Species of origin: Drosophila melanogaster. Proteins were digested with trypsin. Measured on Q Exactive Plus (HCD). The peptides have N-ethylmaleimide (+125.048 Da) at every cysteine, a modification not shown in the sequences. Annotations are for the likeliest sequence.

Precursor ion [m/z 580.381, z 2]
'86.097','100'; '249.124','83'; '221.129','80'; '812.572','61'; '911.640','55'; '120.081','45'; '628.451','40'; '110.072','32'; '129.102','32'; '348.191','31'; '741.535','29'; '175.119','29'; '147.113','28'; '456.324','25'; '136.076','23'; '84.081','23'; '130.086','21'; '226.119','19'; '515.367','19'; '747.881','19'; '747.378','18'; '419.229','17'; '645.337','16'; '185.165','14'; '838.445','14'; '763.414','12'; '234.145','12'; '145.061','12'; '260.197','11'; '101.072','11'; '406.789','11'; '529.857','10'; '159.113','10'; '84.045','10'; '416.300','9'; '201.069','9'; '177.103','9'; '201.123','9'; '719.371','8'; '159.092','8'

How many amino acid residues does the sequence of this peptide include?
The peptide is 10 residues long.

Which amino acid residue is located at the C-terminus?
It is arginine (R).

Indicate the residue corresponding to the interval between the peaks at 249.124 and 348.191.
The interval measures 99.067 and matches valine (V), residue mass 99.068.

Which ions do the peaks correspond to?
84.081 [imm(K-NH3)]; 86.097 [imm(L/I)]; 120.081 [imm(F)]; 175.119 [y1]; 221.129 [a2]; 249.124 [b2]; 348.191 [b3]; 406.789 [y7^2]; 416.300 [y3]; 419.229 [b4]; 456.324 [y8^2]; 515.367 [y4]; 529.857 [y9^2]; 628.451 [y5]; 741.535 [y6]; 812.572 [y7]; 911.640 [y8]

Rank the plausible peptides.
1. TFVAILVLKR 99%

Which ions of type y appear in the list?
y1, y3, y4, y5, y6, y7, y8 and y9.

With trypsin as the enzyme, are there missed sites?
Cleavage did not occur after K9; the total is 1.